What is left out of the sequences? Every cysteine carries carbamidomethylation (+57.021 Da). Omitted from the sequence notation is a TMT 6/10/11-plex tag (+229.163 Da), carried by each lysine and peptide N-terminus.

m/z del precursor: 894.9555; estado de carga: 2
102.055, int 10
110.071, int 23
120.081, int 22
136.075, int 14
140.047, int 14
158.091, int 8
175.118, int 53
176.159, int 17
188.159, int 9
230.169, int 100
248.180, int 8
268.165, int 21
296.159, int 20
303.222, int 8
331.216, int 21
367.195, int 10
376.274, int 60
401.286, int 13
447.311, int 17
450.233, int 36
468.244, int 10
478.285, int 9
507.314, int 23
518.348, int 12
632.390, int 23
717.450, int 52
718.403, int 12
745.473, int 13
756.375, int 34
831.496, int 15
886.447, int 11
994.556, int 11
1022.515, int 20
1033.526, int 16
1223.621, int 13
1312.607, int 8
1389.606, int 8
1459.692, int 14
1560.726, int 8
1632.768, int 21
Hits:
#1 TFYDWESTELIR: 0.99
Modifications: only the fixed ones | Chemical formula: C80[13C]4H122N17[15N]O25 | Calculated monoisotopic mass: 1787.8933 Da | Precursor error: +1.8 ppm | Explained intensity: 39% | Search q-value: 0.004 | Protein match: Coatomer subunit beta' (NEMVEDRAFT_v1g239070, A7RL77) | Position in protein: 447-458 | Observed mass: 1787.896 Da | Residues the ladder does not order: Y3-D4, W5-E6, S7-E9
Peak annotations:
102.055, int 10 "imm E"
110.071, int 23 "n/a"
120.081, int 22 "imm F"
136.075, int 14 "imm Y"
140.047, int 14 "n/a"
158.091, int 8 "y1-NH3"
175.118, int 53 "y1"
176.159, int 17 "n/a"
188.159, int 9 "n/a"
230.169, int 100 "whole tag"
248.180, int 8 "n/a"
268.165, int 21 "n/a"
296.159, int 20 "n/a"
303.222, int 8 "a1"
331.216, int 21 "b1"
367.195, int 10 "n/a"
376.274, int 60 "n/a"
401.286, int 13 "y3"
447.311, int 17 "n/a"
450.233, int 36 "n/a"
468.244, int 10 "n/a"
478.285, int 9 "b2"
507.314, int 23 "n/a"
518.348, int 12 "n/a"
632.390, int 23 "n/a"
717.450, int 52 "n/a"
718.403, int 12 "y6"
745.473, int 13 "n/a"
756.375, int 34 "b4"
831.496, int 15 "n/a"
886.447, int 11 "n/a"
994.556, int 11 "n/a"
1022.515, int 20 "n/a"
1033.526, int 16 "y8"
1223.621, int 13 "n/a"
1312.607, int 8 "n/a"
1389.606, int 8 "n/a"
1459.692, int 14 "n/a"
1560.726, int 8 "n/a"
1632.768, int 21 "n/a"

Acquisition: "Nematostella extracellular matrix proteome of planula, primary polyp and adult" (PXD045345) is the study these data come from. The sample comes from Nematostella vectensis. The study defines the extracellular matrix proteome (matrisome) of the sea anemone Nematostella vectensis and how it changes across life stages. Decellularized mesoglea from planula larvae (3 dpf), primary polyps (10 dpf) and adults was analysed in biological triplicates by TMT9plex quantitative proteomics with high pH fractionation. Recorded for this sample: material: decellularized mesoglea (extracellular matrix). Cleavage enzyme: trypsin. MS used: Q Exactive.